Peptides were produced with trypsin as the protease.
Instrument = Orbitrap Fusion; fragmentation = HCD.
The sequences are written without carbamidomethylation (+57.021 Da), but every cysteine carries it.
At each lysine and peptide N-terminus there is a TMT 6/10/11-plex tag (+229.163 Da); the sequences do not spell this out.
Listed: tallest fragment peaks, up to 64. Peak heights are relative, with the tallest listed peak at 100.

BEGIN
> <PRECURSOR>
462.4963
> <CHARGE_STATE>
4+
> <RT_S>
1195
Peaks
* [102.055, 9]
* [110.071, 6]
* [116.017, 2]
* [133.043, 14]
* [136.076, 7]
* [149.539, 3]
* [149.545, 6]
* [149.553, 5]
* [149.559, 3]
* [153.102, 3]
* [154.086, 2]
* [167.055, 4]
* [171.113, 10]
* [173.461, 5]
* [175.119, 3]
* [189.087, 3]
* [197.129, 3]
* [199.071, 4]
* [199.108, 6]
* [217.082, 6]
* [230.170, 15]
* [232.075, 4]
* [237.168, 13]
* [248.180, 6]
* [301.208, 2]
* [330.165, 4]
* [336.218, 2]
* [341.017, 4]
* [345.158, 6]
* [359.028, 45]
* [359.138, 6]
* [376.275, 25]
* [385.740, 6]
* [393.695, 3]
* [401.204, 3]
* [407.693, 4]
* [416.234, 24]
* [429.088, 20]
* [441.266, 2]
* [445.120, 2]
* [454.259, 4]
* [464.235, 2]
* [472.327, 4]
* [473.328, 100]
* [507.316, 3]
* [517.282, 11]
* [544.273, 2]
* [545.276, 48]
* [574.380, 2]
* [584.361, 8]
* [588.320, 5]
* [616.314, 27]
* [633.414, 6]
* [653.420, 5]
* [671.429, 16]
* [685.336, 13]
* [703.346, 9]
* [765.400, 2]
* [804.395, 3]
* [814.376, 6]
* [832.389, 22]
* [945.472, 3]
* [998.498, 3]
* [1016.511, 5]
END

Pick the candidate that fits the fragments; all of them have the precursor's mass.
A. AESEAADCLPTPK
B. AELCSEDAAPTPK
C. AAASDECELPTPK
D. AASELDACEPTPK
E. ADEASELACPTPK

Option: E; peptide: ADEASELACPTPK. Matched b and y ions by option: 8 for A, 7 for B, 7 for C, 8 for D and 14 for E.

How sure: almost certain
Ion assignments:
376.28 → y1
473.33 → y2
237.17 → y2 2+
574.38 → y3
671.43 → y4
336.22 → y4 2+
301.21 → b1
416.23 → b2
545.28 → b3
616.31 → b4
703.35 → b5
832.39 → b6
945.47 → b7
1016.51 → b8
653.42 → y4-H2O
685.34 → b5-H2O
814.38 → b6-H2O
998.50 → b8-H2O
517.28 → a3
588.32 → a4
804.40 → a6
171.11 → int PT-CO
189.09 → int SE-CO
199.07 → int SE-H2O
199.11 → int PT
217.08 → int SE
232.08 → int AC
330.17 → int SEL
345.16 → int LAC
359.14 → int CPT
401.20 → int ASEL
102.06 → E immonium
133.04 → C(cam) immonium
230.17 → tag ion